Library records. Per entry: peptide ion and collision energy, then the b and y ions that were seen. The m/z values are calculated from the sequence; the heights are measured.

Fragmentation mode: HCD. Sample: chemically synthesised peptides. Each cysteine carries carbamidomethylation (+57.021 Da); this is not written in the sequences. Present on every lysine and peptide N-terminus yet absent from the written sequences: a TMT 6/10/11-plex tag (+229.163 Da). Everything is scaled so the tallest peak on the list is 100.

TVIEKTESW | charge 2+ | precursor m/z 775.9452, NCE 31
- 205.10;3.0 "y1"
- 292.13;4.0 "y2"
- 331.22;37.0 "b1"
- 430.29;40.0 "b2"
- 515.34;27.0 "b5²⁺"
- 543.37;25.0 "b3"
- 565.86;20.0 "b6²⁺"
- 630.38;100.0 "b7²⁺"
- 672.41;33.0 "b4"
- 673.90;73.0 "b8²⁺"
- 879.48;31.0 "y5"
- 1008.52;34.0 "y6"
- 1029.67;2.0 "b5"
- 1121.60;33.0 "y7"
- 1220.67;31.0 "y8"
- 1259.76;2.0 "b7"

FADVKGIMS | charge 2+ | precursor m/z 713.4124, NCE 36
- 237.09;3.0 "y2"
- 350.17;1.0 "y3"
- 377.24;40.0 "b1"
- 448.28;19.0 "b2"
- 510.32;27.0 "b5²⁺"
- 538.83;47.0 "b6²⁺"
- 563.30;100.0 "b3"
- 595.37;72.0 "b7²⁺"
- 660.89;38.0 "b8²⁺"
- 662.37;19.0 "b4"
- 764.45;16.0 "y5"
- 863.52;42.0 "y6"
- 978.55;7.0 "y7"
- 1049.59;13.0 "y8"

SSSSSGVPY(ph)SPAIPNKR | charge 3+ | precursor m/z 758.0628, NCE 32
- 175.12;10.0 "y1"
- 266.69;4.0 "y2²⁺"
- 317.20;7.0 "b1"
- 372.24;85.0 "y4²⁺"
- 404.23;5.0 "b2"
- 428.78;48.0 "y5²⁺"
- 464.30;2.0 "y6²⁺"
- 491.27;5.0 "b3"
- 512.83;30.0 "y7²⁺"
- 556.34;10.0 "y8²⁺"
- 578.30;5.0 "b4"
- 665.33;5.0 "b5"
- 722.35;32.0 "b6"
- 726.38;100.0 "y10²⁺"
- 743.47;35.0 "y4"
- 775.92;5.0 "y11²⁺"
- 804.43;6.0 "y12²⁺"
- 821.42;91.0 "b7"
- 847.95;4.0 "y13²⁺"
- 856.56;5.0 "y5"
- 891.46;4.0 "y14²⁺"
- 927.59;2.0 "y6"
- 934.98;3.0 "y15²⁺"
- 978.49;4.0 "y16²⁺"
- 1024.65;11.0 "y7"
- 1049.53;7.0 "b16²⁺"
- 1111.68;3.0 "y8"
- 1161.50;4.0 "b9"
- 1248.53;2.0 "b10"
- 1416.62;5.0 "b12"
- 1451.76;7.0 "y10"
- 1529.71;6.0 "b13"

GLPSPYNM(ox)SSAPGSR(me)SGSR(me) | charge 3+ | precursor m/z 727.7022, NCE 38
- 189.13;33.0 "y1"
- 276.17;2.0 "y2"
- 287.19;44.0 "b1"
- 295.67;5.0 "y5²⁺"
- 333.19;8.0 "y3"
- 339.19;3.0 "y6²⁺"
- 400.28;100.0 "b2"
- 416.23;21.0 "y8²⁺"
- 420.22;15.0 "y4"
- 451.74;14.0 "y9²⁺"
- 495.26;24.0 "y10²⁺"
- 497.33;3.0 "b3"
- 538.78;15.0 "y11²⁺"
- 584.36;92.0 "b4"
- 612.29;3.0 "y12²⁺"
- 677.37;3.0 "y6"
- 799.37;5.0 "y15²⁺"
- 831.44;10.0 "y8"
- 842.89;3.0 "y16²⁺"
- 844.48;24.0 "b6"
- 891.42;15.0 "y17²⁺"
- 958.52;18.0 "b7"
- 989.51;4.0 "y10"
- 996.99;4.0 "b18²⁺"

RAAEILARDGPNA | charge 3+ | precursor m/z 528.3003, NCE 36
- 229.16;28.0 "b2²⁺"
- 264.68;8.0 "b3²⁺"
- 301.15;8.0 "y3"
- 329.20;100.0 "b4²⁺"
- 358.17;6.0 "y4"
- 385.74;14.0 "b5²⁺"
- 442.28;26.0 "b6²⁺"
- 477.80;30.0 "b7²⁺"
- 555.85;8.0 "b8²⁺"
- 613.36;20.0 "b9²⁺"
- 629.30;10.0 "y6"
- 641.88;6.0 "b10²⁺"
- 657.39;6.0 "b4"
- 700.34;36.0 "y7"
- 813.42;32.0 "y8"
- 926.51;22.0 "y9"
- 1055.55;8.0 "y10"
- 1126.59;6.0 "y11"

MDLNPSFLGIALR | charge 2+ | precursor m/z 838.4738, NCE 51
- 175.12;42.0 "y1"
- 288.20;4.0 "y2"
- 359.24;4.0 "y3"
- 361.21;20.0 "b1"
- 472.32;2.0 "y4"
- 476.24;100.0 "b2"
- 529.35;4.0 "y5"
- 589.32;22.0 "b3"
- 642.43;2.0 "y6"
- 703.36;46.0 "b4"
- 789.50;2.0 "y7"
- 800.42;4.0 "b5"
- 876.53;1.0 "y8"
- 887.45;6.0 "b6"
- 973.58;3.0 "y9"
- 1034.52;2.0 "b7"
- 1200.71;1.0 "y11"

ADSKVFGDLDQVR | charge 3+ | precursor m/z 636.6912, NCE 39
- 175.12;65.1 "y1"
- 274.19;7.0 "y2"
- 301.21;14.0 "b1"
- 402.25;100.0 "y3"
- 416.23;55.8 "b2"
- 430.77;25.6 "b4²⁺"
- 480.30;30.2 "b5²⁺"
- 503.27;4.7 "b3"
- 517.27;4.7 "y4"
- 553.83;14.0 "b6²⁺"
- 582.34;7.0 "b7²⁺"
- 630.36;58.2 "y5"
- 639.86;88.4 "b8²⁺"
- 696.40;7.0 "b9²⁺"
- 703.40;7.0 "y10²⁺"
- 745.38;4.7 "y6"
- 746.92;23.3 "y11²⁺"
- 753.91;53.5 "b10²⁺"
- 802.41;11.6 "y7"
- 817.94;9.3 "b11²⁺"
- 867.48;11.6 "b12²⁺"
- 949.47;11.6 "y8"
- 1048.54;4.7 "y9"

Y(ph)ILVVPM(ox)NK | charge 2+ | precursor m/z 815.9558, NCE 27
- 376.28;8.0 "y1"
- 473.20;13.0 "b1"
- 490.32;5.0 "y2"
- 586.28;11.0 "b2"
- 637.35;1.0 "y3"
- 699.37;18.0 "b3"
- 734.41;100.0 "y4"
- 798.44;48.0 "b4"
- 833.48;28.0 "y5"
- 897.50;86.0 "b5"
- 932.54;8.0 "y6"
- 1045.63;5.0 "y7"
- 1158.71;4.0 "y8"
- 1255.64;2.0 "b8"